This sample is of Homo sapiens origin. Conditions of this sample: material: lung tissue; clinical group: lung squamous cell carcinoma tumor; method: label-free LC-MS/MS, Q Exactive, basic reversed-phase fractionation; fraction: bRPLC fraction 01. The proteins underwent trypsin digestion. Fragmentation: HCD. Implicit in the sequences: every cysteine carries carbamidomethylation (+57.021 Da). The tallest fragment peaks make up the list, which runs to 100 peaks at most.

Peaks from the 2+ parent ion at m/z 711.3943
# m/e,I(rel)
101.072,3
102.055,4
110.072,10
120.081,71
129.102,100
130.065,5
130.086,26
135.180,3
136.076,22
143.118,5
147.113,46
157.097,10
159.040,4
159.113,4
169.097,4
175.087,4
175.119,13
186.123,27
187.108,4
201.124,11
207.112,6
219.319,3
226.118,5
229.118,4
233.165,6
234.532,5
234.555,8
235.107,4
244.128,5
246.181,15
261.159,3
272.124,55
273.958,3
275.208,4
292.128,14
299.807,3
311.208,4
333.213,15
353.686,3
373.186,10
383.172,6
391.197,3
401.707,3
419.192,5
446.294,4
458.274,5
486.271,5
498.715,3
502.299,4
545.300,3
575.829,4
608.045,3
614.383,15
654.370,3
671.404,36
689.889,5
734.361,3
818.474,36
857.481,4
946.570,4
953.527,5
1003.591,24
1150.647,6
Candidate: [Carbamyl]-DLFGKFGPALSVK
Confidence in the match: near certain
Modifications: carbamylation on the N-terminus
Chemical formula: C67H104N16O18
Calculated monoisotopic mass: 1420.7715 Da
Precursor error: +1.8 ppm
Cleavages seen: 11 of 12
Precursor neutral mass: 1420.774 Da
Order taken from the database: P8-A9
Peak identities:
  120.081 imm F
  129.102 y1-H2O
  130.086 y1-NH3
  147.113 y1
  159.040 b1
  159.113 int SV-CO
  169.097 int PA
  186.123 int GK
  187.108 int SV
  201.124 int LS
  226.118 int GPA
  233.165 int LF-CO
  244.128 a2
  246.181 y2
  261.159 int LF
  272.124 b2
  333.213 y3
  373.186 int FGPA
  391.197 a3
  419.192 b3
  446.294 y4
  502.299 y10²⁺
  575.829 y11²⁺
  614.383 y6
  671.404 y7
  818.474 y8
  946.570 y9
  1003.591 y10
  1150.647 y11